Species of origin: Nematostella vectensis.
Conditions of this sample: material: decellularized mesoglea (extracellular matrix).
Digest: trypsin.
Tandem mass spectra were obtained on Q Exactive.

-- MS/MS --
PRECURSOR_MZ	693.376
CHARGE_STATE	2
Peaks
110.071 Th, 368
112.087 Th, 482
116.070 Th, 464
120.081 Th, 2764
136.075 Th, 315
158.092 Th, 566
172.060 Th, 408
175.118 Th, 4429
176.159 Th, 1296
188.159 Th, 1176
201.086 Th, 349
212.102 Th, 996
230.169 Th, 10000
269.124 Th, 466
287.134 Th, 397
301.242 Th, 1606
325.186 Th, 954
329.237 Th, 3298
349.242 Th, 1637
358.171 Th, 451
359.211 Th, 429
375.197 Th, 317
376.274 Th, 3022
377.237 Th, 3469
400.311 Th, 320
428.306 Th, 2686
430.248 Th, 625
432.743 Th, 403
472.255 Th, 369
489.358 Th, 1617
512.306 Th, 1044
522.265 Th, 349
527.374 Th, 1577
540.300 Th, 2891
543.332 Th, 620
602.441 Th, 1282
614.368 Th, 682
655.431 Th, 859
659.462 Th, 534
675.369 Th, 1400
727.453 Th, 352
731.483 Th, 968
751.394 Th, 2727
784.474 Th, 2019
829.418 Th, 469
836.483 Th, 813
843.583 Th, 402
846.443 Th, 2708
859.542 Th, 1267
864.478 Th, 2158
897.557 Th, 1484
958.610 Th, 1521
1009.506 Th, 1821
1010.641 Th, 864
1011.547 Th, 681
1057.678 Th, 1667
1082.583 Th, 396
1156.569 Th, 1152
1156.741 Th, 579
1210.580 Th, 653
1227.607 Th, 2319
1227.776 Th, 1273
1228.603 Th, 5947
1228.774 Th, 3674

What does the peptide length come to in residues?
Its length is 9 residues.

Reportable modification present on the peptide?
Yes, report a TMT 6/10/11-plex tag on the N-terminus.

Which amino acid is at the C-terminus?
Arginine (R).

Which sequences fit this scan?
(tmt)-FYPNLFAER (confidence 99%)

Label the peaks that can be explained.
112.087 is imm R-NH3; 120.081 is imm F; 136.075 is imm Y; 158.092 is y1-NH3; 175.118 is y1; 230.169 is whole tag; 287.134 is y2-NH3; 325.186 is internal PNL; 349.242 is a1; 358.171 is y3-NH3; 375.197 is y3; 377.237 is b1; 472.255 is internal PNLF; 512.306 is a2; 522.265 is y4; 540.300 is b2; 751.394 is b4; 829.418 is y7-NH3; 836.483 is a5; 846.443 is y7; 864.478 is b5; 1009.506 is y8; 1011.547 is b6; 1082.583 is b7

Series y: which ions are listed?
y1, y3, y4, y7 and y8.

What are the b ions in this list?
b1, b2, b4, b5, b6 and b7.